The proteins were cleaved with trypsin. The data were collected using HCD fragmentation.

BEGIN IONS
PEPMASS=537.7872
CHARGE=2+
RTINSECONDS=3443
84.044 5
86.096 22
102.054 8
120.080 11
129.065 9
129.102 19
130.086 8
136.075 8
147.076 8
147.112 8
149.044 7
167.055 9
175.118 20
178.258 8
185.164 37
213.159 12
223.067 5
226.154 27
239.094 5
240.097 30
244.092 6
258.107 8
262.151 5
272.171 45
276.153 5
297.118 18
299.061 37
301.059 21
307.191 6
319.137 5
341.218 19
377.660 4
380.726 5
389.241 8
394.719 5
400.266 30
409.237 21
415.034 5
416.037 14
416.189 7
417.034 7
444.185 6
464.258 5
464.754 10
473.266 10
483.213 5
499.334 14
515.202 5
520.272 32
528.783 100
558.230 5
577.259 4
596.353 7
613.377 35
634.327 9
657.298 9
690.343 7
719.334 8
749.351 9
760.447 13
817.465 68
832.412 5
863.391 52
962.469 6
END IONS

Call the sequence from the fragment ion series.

Neutral precursor mass: 1073.560 Da, from m/z 537.7872 at charge 2+.

The y-ion series, read from the C-terminus, with a start of 19.018 (water plus a proton):
y1 175.118: +156.100 = R
y2 272.171: +97.053 = P
y3 400.266: +128.095 = K
y4 499.334: +99.068 = V
y5 613.377: +114.043 = N
y6 760.447: +147.070 = F
y7 817.465: +57.018 = G
What is left from the last y ion to MH+: 257.10 = a gap consistent with A + W, or E + Q

Together the steps give [257.10]GFNVKPR, with each open stretch written as its mass.

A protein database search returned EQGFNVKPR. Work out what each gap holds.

257.10: EQ, 257.101 by calculation
The peptide's calculated mass is 1073.562 Da.

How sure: 0.99
Assignments: 528.783 = precursor-H2O 2+, 817.465 = y7, 272.171 = y2, 613.377 = y5, 240.097 = b2-H2O, 400.266 = y3, 226.154 = KP internal, 409.237 = y7 2+, 175.118 = y1, 297.118 = b3-H2O, 499.334 = y4, 760.447 = y6, 120.080 = immonium F, 473.266 = y8 2+, 464.754 = y8-NH3 2+, 657.298 = b6-H2O, 102.054 = a1, 258.107 = b2, 596.353 = y5-NH3, 444.185 = b4-H2O, 307.191 = y5 2+, 380.726 = y6 2+, 84.044 = immonium E-H2O, 319.137 = GFN internal, 558.230 = b5-H2O